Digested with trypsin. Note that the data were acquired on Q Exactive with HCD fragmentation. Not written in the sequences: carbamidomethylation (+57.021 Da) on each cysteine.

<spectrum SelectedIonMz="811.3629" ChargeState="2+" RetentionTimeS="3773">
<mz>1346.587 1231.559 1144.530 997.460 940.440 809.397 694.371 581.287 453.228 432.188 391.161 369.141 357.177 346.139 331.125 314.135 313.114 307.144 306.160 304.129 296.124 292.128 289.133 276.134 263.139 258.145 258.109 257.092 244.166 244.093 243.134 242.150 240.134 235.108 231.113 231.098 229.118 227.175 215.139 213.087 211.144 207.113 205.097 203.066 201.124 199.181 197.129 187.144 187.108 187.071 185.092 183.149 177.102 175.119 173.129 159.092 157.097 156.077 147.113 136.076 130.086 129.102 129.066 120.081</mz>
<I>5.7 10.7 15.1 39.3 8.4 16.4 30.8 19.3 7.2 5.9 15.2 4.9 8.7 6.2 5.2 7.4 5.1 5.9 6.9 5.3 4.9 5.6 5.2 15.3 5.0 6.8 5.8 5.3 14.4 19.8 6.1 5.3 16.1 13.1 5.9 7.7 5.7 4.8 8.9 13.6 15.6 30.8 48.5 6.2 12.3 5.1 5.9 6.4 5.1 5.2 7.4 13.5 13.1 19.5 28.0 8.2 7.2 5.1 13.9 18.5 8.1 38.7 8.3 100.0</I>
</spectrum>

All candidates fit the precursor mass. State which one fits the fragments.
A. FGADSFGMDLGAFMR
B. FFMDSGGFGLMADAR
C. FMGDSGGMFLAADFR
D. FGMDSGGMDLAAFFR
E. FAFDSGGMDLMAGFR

The peptide is FGADSFGMDLGAFMR (A).

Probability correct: 99%
Matched peaks: y1 +R = 175.119, y2 +M = 306.160, y3 +F = 453.228, y5 +GA = 581.287, y6 +L = 694.371, y7 +D = 809.397, y8 +M = 940.440, y9 +G = 997.460, y10 +F = 1144.530, y11 +S = 1231.559, y12 +D = 1346.587, b2 +FG = 205.097, b3 +A = 276.134, b4 +D = 391.161, y2-NH3 = 289.133, a2 = 177.102, int(GA) = 129.066, int(AD) = 187.071, int(DL-CO) = 201.124, int(DS) = 203.066, int(SF-CO) = 207.113, int(DL) = 229.118, int(SF) = 235.108, int(LGA) = 242.150, int(GAD) = 244.093, int(SFG) = 292.128, int(GADS) = 331.125, int(DLGA) = 357.177, Imm-F = 120.081